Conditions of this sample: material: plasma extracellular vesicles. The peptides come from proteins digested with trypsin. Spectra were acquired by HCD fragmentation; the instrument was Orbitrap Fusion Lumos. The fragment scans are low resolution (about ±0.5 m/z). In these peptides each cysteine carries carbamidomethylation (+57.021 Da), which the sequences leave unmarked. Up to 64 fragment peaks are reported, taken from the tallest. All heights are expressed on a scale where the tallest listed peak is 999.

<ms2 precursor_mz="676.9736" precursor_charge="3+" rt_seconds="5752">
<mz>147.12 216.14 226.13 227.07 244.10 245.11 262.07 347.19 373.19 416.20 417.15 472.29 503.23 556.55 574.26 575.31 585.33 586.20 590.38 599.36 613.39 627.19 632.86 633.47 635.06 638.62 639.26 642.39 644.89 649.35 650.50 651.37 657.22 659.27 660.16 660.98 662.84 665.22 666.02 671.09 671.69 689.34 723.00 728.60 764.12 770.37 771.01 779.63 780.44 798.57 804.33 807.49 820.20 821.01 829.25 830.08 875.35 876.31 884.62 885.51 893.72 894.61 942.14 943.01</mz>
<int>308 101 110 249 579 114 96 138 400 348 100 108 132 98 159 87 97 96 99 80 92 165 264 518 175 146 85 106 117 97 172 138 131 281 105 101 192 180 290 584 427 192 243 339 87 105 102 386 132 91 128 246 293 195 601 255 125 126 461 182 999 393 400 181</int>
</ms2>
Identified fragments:
147.12 → y1 +K
262.07 → y2 +D
416.20 → y4 +PG
503.23 → y5 +S
574.26 → y6 +A
689.34 → y7 +D
723.00 → y13^2+
779.63 → y14^2+ +L
829.25 → y15^2+ +V
893.72 → y16^2+ +E
244.10 → b2 +DQ
373.19 → b3 +E
472.29 → b4 +V
585.33 → b5 +L
728.60 → b12^2+
764.12 → b13^2+ +A
807.49 → b14^2+ +S
884.62 → b16^2+ +PG
942.14 → b17^2+ +D
226.13 → b2-H2O
227.07 → b2-NH3
216.14 → a2
417.15 → y4 isotope
Peptide: DQEVLLQTFLDDASPGDK + a calcium ion in place of two protons (+37.947 Da) (site open) 90%